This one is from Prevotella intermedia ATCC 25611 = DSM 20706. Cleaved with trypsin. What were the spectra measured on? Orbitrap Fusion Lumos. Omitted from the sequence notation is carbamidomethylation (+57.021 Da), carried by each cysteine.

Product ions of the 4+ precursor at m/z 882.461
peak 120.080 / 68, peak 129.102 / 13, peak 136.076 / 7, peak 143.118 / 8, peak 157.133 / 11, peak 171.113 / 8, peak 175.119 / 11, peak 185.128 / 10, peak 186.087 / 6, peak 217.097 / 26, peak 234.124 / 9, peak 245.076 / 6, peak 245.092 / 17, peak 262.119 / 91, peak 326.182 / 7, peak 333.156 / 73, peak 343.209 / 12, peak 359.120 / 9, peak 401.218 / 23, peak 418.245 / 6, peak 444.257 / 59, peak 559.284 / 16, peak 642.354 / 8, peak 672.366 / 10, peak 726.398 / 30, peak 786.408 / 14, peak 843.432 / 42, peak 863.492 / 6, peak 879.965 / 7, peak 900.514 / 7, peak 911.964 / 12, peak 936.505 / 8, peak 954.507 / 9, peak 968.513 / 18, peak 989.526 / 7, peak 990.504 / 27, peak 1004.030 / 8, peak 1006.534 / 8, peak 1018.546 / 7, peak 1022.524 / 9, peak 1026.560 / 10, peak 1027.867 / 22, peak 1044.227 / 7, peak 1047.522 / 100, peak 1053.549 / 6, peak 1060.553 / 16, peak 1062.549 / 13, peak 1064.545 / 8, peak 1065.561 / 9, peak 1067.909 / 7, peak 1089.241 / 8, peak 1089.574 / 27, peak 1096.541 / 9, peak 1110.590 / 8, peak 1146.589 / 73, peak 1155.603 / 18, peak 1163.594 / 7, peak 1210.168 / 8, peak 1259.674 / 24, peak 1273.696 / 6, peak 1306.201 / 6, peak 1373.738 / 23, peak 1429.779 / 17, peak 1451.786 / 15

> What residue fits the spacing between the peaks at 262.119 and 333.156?
Spacing 71.037 -> alanine (A), residue mass 71.037.

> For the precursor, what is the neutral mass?
Take the m/z, subtract 1.00728, multiply what remains by 4, and you get 3525.815 Da.

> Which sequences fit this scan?
FNAIDENLQSHLRIGM[Oxidation]NKGLIVGFGNLDTPAR
Assignment confidence: high
Runners-up: none

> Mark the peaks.
120.08 immonium F | 143.12 int. IG-CO | 157.13 int. AI-CO | 171.11 int. IG | 175.12 y1 | 185.13 int. AI | 186.09 int. NA | 234.12 a2 | 245.08 int. DE | 245.09 b2-NH3 | 262.12 b2 | 326.18 y3-NH3 | 333.16 b3 | 343.21 y3 | 359.12 int. DEN | 444.26 y4 | 559.28 y5 | 672.37 y6 | 786.41 y7 | 843.43 y8 | 989.53 y27^3 | 990.50 y9 | 1027.87 y28^3 | 1047.52 y10 | 1065.56 y29^3 | 1089.24 y30^3 | 1089.57 y30^3 13C | 1146.59 y11 | 1259.67 y12 | 1429.78 y14

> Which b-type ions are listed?
b2 and b3.

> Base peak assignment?
m/z 1047.522 corresponds to y10, i.e. the last 10 residues (GFGNLDTPAR), charge 1+.

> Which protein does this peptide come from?
Lipoprotein (CLI71_10340, A0A2A6EDA9), residues 90 to 121; it is shared, with other genes numbering 7.

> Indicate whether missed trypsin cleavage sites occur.
Yes: after R13 and K18 (2 in all).